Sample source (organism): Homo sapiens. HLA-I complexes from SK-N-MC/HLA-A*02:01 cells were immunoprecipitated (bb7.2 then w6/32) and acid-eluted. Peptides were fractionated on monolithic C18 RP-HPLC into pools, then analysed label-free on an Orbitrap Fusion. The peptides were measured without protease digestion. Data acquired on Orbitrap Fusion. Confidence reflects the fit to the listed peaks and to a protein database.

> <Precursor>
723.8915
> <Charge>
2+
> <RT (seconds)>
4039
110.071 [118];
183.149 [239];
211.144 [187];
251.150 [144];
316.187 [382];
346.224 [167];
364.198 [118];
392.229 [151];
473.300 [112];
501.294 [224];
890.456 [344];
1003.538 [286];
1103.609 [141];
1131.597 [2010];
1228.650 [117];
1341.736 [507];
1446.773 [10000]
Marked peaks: 110.07 [imm(H)], 251.15 [b2], 316.19 [y3], 346.22 [b3-H2O], 364.20 [b6^2], 473.30 [a4], 501.29 [b4], 890.46 [b7], 1003.54 [b8], 1103.61 [a9], 1131.60 [b9], 1228.65 [b10], 1341.74 [b11], 1446.77 [parent]
Candidate: HLLHPEYLQPLS
How sure: 99%
Elemental formula: C68H103N17O18 | Error: +1.2 ppm | Bond coverage: 8 of 11 | From protein: Zinc finger protein 703 (ZNF703, Q9H7S9) | Residues: 62-73 | Precursor neutral mass: 1445.768 Da | Order not shown by the fragments: H1-L2, L3-H4, P5-E6